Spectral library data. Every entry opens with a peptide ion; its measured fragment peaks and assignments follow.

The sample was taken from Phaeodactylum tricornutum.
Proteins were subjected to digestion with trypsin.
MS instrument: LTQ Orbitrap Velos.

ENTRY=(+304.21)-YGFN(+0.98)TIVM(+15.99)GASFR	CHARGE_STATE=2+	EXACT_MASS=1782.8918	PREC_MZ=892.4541
110.071=1121
112.087=1070 imm. R-NH3
129.103=1023
136.076=1860 imm. Y
139.086=1180
141.094=1308
143.101=1800
145.108=1847
147.109=1307
149.116=1362
157.097=2079
158.092=1665 y_1-NH3
159.101=1437
161.111=4399
162.095=3389
175.119=6585 y_1
201.184=5798
203.184=2217
205.190=2381
207.113=778
219.194=3154
221.195=922
223.201=1232
304.228=1379
305.160=1680 y_2-NH3
305.210=2239 intact tag
322.188=1499 y_2
362.232=1246
392.193=1464 y_7++
403.163=833
409.219=831 y_3
417.193=771
421.171=771 GFN(+0.98)T internal
440.279=2634 a_1
451.318=1311
468.273=4173 b_1
521.259=940
525.295=1635 b_2
537.276=2895 y_5
563.253=1057
593.298=773
620.318=2125
644.369=980 a_3
660.394=917
672.360=832 b_3
691.350=939
719.381=2207 y_7-CH4SO
750.409=1564
778.417=849
787.384=2638 b_4
832.473=1590
844.411=777
860.451=2299 precursor-CH4SO++
870.427=1179 b_5-H2O
888.437=2177 b_5
933.514=6506 y_9-CH4SO
1001.519=1292 b_6
1048.540=1516 y_10-CH4SO
1072.591=1039
1195.607=1299 y_11-CH4SO
1196.582=797
1252.631=4614 y_12-CH4SO
1415.698=9999
1501.705=869
Match confidence: very strong, 98%

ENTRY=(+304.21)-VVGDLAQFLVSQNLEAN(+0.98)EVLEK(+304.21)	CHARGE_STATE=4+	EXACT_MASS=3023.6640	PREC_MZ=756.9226
101.071=1118 imm. Q
102.055=1237 imm. E
136.075=598
200.103=754 AQ internal
213.160=830 LV internal
216.097=762 SQ internal
219.195=1631
221.193=652
223.200=755
228.133=757 NL internal
243.134=1073 LE internal
245.076=902 N(+0.98)E internal
295.131=910
305.208=1160
316.112=1049 EAN(+0.98) internal
330.140=1237 SQN internal
339.214=800
347.224=986 y_3++
394.744=1587
404.278=1906 b_1
412.323=724
430.260=3727
430.331=885
443.225=835 SQNL internal
451.315=8164 y_1
485.243=630
494.291=2043
503.349=983 b_2
548.370=984
553.827=607
561.371=827
562.348=1032 y_2-H2O
567.826=5633
572.269=1078
579.387=2170
580.356=8684 y_2
597.393=7185
615.404=9039
624.367=1959
626.368=648
673.902=898
674.401=1129
675.391=2857 b_4
693.441=9999 y_3
701.752=1840
721.450=1056
739.459=3025
751.438=1363
788.480=3039 b_5
792.510=2308 y_4
838.466=879
859.514=3372 b_6
887.377=724
895.013=866
895.508=1770
921.563=1000 y_5
987.577=6764 b_7
1036.572=1356 y_6
1107.623=1615 y_7
1134.643=3694 b_8
1236.654=1350 y_8
1247.733=1556 b_9
1346.798=2500 b_10
1349.752=589 y_9
Match confidence: very strong, 98%

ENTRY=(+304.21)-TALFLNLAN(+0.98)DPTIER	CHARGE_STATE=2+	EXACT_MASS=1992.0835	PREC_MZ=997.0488
101.071=186
110.071=286
129.102=216
136.075=609
139.086=198
141.094=293
143.101=393
145.108=371
147.109=226
157.097=402
161.110=506
163.111=460
171.113=198 PT-CO internal
175.119=2102 y_1
181.097=316 PT-H2O internal
199.107=318 PT internal
201.184=1216
203.183=290
205.190=298
215.139=190 TI internal
219.194=554
221.194=296
225.137=191
228.134=283 LN internal
259.095=285
269.124=211
274.158=205
276.156=202
287.133=264 y_2-NH3
294.182=248 PTI-H2O internal
304.161=318 y_2
304.225=203
305.209=490 intact tag
312.192=204 PTI internal
362.234=425
388.246=823
400.221=217 y_3-NH3
406.257=1040 b_1
417.246=186 y_3
418.293=612
441.236=319 PTIE internal
449.301=283 a_2
451.317=425
459.284=495 b_2-H2O
468.274=329
477.294=1562 b_2
531.374=271
562.385=468 a_3
571.317=449
590.378=1305 b_3
597.335=488 y_5-H2O
598.321=612 y_5-NH3
615.345=9999 y_5
709.456=291 a_4
730.370=922 y_6
737.447=835 b_4
850.533=266 b_5
964.571=356 b_6
1143.561=363 y_10
1248.630=240
1256.637=213 y_11
1403.713=398 y_12
1587.847=222 y_14
1688.882=479
Match confidence: strong, 95%

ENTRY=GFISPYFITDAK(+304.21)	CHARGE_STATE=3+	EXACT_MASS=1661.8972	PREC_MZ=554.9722
101.071=761
110.071=701
136.076=4294 imm. Y
143.102=623
145.107=928
147.110=892
157.097=1279 SP-CO internal
159.076=835
162.113=679
175.119=794
177.102=7480 a_2
183.150=537
185.092=939 SP internal
189.086=768 TD-CO internal
201.123=1280 IS internal
201.184=1953
203.184=1007
205.097=2413 b_2
211.144=527
213.160=897
217.081=1250 TD internal
219.194=2744
221.194=1570
223.200=732
229.154=2171
233.129=2534 PY-CO internal
233.166=903 FI-CO internal
261.123=3357 PY internal
261.160=640 FI internal
263.139=847
305.210=1968 intact tag
318.182=955 b_3
348.155=2499 SPY internal
388.279=570
404.278=1245
405.213=953 b_4
408.191=3188 PYF internal
418.293=1174
451.315=9999 y_1
467.227=945
490.786=538 y_6-H2O++
495.223=1341 SPYF internal
497.321=1448
508.335=1165
519.340=525
521.281=684
522.352=6264 y_2
531.295=552
531.383=1065
608.312=827
614.376=3137
637.380=4731 y_3
644.465=945
665.328=934 b_6
675.385=523
707.454=1789
712.455=629
737.429=521
738.427=6503 y_4
812.399=1409 b_7
851.513=1778 y_5
949.540=1066
950.544=3535
998.572=1272 y_6
Match confidence: very strong, 99%